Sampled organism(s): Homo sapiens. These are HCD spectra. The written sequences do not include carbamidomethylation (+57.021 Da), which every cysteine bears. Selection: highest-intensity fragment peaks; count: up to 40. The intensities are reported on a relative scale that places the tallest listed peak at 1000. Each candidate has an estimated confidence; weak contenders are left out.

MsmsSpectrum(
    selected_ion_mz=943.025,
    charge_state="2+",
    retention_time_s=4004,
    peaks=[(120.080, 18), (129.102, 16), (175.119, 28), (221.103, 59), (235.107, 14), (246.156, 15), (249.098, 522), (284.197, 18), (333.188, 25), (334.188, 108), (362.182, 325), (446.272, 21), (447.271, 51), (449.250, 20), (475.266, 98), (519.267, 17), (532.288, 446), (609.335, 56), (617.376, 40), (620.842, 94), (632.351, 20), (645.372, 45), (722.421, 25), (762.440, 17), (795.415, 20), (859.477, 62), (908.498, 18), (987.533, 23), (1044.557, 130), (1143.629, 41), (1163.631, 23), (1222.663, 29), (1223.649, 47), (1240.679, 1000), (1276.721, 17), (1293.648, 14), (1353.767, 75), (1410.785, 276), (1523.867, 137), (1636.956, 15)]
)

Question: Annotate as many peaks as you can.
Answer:
ion	m/z
y1 +R	175.119
y2 +A	246.156
y3 +S	333.188
y4 +L	446.272
y5 +Y	609.335
y6 +I	722.421
y7 +H	859.477
y8 +Q	987.533
y9 +G	1044.557
y10 +V	1143.629
y11 +P	1240.679
y11 2+	620.842
y12 +L	1353.767
y13 +G	1410.785
y14 +L	1523.867
y14 2+	762.440
y15 +I	1636.956
b2 +(pyro)-QH	249.098
b3 +I	362.182
b4 +L	475.266
b5 +G	532.288
b6 +L	645.372
b11	1163.631
b12 +I	1276.721
y11-H2O	1222.663
y11-NH3	1223.649
a2	221.103
a3	334.188
a4	447.271
a6	617.376
int. ILG	284.197
int. PVGQH	519.267
int. PVGQHI	632.351

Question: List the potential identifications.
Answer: (pyro)-QHILGLPVGQHIYLSAR
Confidence in the match: high

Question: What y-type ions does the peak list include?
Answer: y1, y2, y3, y4, y5, y6, y7, y8, y9, y10, y11, y12, y13, y14 and y15.

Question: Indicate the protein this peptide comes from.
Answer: NADH-cytochrome b5 reductase 3 (CYB5R3, P00387), residues 68 to 84.

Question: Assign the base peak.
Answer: The m/z 1240.679 peak is y11, meaning the last 11 residues (PVGQHIYLSAR), charge 1+.